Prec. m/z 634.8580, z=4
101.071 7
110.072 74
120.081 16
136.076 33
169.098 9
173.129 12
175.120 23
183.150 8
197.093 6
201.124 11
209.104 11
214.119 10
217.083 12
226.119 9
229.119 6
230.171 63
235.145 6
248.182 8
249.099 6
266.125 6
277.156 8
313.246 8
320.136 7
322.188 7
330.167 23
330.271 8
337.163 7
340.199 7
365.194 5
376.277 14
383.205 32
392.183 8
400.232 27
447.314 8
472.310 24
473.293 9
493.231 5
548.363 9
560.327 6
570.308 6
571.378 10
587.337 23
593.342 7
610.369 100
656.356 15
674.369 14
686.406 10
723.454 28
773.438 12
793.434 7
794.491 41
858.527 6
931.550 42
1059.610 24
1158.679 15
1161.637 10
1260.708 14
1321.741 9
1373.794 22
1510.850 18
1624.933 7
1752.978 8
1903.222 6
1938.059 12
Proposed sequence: VNK(+229.16)DSLTDLYVQHAIPLPQR
Match confidence: 99%
Alternative assignments: none close
Modified residues: a TMT 6/10/11-plex tag on K3; Chemical formula: C111[13C]4H187N30[15N]O33; Monoisotopic mass: 2535.4012 Da; Explained intensity: 76%; Cleavages seen: 13 of 19; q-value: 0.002; Protein match: Ashwin (C2orf49, Q9BVC5); Order not fixed by the main ion series: V1-N2, L6-L9, P16-L17, P18-Q19
Fragment assignments: {"y1": 175.12, "y3": 400.23, "y5": 610.37, "y6": 723.45, "y7": 794.49, "y8": 931.55, "y9": 1059.61, "y10": 1158.68, "y11": 1321.74, "b2": 214.12, "b3": 571.38, "b4": 686.41, "b5": 773.44, "y3-NH3": 383.21, "y5-NH3": 593.34, "b2-NH3": 197.09, "internal SL-CO": 173.13, "internal SL": 201.12, "internal HA": 209.10, "internal TD": 217.08, "internal PQ": 226.12, "internal DL": 229.12, "internal QH": 266.13, "internal LY": 277.16, "internal HAI": 322.19, "internal LTD": 330.17, "internal QHA": 337.16, "internal VQH": 365.19, "internal DLY": 392.18, "internal NK(+229.16)": 472.31, "internal K(+229.16)D": 473.29, "internal TDLY": 493.23, "internal K(+229.16)DS": 560.33, "internal NK(+229.16)D": 587.34, "internal NK(+229.16)DS": 674.37, "imm(Q)": 101.07, "imm(H)": 110.07, "imm(Y)": 136.08, "cleaved tag": 230.17}

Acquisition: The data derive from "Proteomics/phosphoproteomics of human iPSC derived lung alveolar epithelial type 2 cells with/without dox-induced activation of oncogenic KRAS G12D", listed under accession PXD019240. The sample originates from Homo sapiens. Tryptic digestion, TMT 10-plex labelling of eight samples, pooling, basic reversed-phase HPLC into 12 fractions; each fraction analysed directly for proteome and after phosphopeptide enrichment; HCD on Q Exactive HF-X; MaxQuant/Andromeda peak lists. Experimental condition: strain: iPSC line with NKX2-1 GFP and SFTPC tdTomato reporters; material: iPSC-derived alveolar epithelial type 2 cells; genotype: doxycycline-inducible KRAS G12D in AAVS1; extract: whole proteome; tmt mix: doxycycline vs vehicle. Proteolysis was carried out with trypsin. Spectrometer: Q Exactive HF-X. Multiply charged fragments may be listed at their singly charged m/z, since the data were charge-deconvoluted.